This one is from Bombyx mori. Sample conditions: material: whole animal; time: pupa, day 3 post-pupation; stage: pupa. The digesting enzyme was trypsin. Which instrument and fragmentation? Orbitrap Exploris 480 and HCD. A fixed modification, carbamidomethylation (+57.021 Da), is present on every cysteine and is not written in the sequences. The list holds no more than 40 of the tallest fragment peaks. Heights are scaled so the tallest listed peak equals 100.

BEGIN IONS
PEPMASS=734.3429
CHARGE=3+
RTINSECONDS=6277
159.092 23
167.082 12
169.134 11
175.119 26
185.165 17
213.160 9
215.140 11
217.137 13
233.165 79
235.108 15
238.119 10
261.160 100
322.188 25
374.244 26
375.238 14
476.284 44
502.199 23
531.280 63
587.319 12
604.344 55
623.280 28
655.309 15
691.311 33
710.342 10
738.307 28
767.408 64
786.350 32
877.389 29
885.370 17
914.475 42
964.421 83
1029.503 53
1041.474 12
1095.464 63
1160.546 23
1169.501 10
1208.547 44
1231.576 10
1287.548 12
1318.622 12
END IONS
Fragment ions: y1 175.12 | y3 375.24 | y4 476.28 | internal-PSAMD 502.20 | y5-NH3 587.32 | y5 604.34 | b5 655.31 | y6 767.41 | b6 786.35 | y7 914.48 | y8 1029.50 | b9 1041.47 | y9 1160.55 | y10 1231.58 | b11 1287.55 | y11 1318.62
Possible peptides:
  DKYTFMPSAMDFYQTSLR | near certain
Molecular formula: C99H145N23O30S2; Theoretical neutral mass: 2199.9969 Da; Mass error: +4.5 ppm; Backbone bonds with an ion: 12 of 17; Neutral mass: 2200.007 Da